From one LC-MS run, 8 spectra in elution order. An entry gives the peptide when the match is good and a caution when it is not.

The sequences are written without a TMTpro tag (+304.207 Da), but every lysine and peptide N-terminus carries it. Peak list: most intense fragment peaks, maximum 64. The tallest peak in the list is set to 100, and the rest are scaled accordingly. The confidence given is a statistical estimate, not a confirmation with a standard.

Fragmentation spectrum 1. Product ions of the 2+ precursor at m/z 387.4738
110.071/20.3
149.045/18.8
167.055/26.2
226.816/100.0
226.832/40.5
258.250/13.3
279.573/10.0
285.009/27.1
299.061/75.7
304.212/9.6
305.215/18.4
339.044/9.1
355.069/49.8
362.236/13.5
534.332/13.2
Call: none found

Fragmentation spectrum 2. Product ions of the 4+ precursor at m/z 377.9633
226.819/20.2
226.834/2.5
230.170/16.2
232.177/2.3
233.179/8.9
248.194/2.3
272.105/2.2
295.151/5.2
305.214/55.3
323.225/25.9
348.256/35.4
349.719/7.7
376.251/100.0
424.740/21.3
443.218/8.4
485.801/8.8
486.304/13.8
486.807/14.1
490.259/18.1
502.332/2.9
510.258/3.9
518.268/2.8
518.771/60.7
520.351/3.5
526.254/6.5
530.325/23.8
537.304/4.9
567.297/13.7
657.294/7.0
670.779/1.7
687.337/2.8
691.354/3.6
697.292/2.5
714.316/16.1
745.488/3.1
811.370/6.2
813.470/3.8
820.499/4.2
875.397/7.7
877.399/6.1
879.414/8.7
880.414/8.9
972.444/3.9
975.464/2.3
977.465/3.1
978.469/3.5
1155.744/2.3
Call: unassigned

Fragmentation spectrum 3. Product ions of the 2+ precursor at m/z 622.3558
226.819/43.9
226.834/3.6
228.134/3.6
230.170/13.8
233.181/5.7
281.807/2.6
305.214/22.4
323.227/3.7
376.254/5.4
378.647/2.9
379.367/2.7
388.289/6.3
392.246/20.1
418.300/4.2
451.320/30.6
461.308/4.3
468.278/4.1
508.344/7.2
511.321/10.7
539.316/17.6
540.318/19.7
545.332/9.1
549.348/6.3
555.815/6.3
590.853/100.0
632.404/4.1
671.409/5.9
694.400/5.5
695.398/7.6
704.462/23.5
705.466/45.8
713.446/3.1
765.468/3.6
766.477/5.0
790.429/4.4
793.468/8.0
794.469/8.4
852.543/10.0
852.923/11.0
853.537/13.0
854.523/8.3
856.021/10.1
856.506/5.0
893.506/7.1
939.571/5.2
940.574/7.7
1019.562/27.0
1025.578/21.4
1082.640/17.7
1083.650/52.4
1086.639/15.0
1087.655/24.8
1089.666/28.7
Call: unknown

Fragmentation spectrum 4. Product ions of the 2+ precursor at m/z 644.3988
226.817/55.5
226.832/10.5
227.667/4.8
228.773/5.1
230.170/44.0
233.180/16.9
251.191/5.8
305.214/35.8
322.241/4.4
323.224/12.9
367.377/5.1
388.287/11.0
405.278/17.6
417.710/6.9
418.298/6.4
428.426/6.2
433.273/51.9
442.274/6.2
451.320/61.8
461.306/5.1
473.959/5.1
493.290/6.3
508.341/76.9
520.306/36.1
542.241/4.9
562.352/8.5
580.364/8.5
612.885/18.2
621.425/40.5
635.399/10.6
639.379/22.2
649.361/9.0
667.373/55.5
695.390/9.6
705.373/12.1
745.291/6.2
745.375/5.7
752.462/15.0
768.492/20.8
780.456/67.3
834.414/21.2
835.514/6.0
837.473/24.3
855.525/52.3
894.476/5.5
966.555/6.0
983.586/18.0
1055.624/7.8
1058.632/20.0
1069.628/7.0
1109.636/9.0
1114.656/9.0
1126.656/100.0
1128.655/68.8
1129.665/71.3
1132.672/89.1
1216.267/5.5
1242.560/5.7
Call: no reliable match

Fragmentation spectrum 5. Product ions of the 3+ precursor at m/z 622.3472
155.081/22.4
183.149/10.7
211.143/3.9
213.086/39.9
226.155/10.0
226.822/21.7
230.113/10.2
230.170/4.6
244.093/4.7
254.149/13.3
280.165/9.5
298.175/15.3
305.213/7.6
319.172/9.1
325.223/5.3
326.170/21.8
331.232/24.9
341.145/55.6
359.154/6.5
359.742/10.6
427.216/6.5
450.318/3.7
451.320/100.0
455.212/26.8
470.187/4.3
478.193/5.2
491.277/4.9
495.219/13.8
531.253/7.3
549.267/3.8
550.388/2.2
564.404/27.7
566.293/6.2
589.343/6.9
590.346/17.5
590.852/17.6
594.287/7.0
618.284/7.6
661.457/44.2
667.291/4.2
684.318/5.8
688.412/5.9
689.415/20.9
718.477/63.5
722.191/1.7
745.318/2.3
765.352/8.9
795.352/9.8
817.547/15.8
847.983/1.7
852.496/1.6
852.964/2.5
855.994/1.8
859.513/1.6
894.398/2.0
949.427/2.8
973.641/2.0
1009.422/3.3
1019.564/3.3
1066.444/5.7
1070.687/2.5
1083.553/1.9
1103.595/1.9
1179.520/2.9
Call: no reliable match

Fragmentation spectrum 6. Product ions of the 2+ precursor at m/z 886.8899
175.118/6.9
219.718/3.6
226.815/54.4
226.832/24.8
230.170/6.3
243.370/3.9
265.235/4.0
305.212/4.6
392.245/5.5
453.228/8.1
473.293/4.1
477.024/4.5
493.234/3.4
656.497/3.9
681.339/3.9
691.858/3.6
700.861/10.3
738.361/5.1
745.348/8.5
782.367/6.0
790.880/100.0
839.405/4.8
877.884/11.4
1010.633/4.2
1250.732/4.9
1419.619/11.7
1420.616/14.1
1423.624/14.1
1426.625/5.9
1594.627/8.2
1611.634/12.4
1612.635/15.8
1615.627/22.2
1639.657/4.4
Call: unidentified

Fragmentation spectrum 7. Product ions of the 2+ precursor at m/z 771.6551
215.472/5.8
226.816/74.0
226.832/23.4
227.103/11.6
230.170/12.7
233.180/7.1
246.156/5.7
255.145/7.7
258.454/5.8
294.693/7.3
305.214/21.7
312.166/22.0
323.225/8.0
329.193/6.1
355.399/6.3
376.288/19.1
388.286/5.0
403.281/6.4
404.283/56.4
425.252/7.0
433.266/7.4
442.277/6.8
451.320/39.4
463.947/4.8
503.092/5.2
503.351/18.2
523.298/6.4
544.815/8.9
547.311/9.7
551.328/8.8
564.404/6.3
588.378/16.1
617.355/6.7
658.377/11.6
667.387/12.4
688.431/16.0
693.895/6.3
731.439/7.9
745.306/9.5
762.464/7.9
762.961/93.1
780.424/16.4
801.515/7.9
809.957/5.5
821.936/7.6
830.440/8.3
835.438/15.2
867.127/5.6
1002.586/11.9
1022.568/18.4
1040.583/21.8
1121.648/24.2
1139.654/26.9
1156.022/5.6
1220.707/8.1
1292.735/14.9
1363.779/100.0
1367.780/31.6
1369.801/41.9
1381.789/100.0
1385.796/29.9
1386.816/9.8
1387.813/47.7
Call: unidentified

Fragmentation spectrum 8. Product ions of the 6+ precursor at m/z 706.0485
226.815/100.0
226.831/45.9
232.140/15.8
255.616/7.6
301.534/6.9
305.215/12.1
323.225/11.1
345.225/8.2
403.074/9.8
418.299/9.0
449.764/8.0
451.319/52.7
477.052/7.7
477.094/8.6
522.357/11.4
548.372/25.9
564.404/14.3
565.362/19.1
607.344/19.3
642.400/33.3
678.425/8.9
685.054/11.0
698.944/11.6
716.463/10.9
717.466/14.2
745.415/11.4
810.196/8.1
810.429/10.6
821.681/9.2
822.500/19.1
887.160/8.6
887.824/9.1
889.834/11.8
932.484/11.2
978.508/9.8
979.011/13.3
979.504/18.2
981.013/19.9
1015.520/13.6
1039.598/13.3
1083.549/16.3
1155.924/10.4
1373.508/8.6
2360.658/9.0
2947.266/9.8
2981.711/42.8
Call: not identified

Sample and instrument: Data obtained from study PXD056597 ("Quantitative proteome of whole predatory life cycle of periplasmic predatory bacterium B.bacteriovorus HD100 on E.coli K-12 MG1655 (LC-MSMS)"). Species: Bdellovibrio bacteriovorus HD100. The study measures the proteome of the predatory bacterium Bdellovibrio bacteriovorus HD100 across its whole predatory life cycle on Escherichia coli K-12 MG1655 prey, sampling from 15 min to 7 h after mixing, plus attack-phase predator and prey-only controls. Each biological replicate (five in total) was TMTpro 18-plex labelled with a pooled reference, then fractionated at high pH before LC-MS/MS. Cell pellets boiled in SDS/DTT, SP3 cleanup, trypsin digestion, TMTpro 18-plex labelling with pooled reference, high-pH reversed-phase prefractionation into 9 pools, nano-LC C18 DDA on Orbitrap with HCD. Experimental condition: strain: HD100 and K-12 MG1655; material: cell pellet; genotype: wild type; medium: Ca/HEPES buffer. Peptides were generated by digestion with trypsin. Source instrument: Orbitrap Fusion Lumos.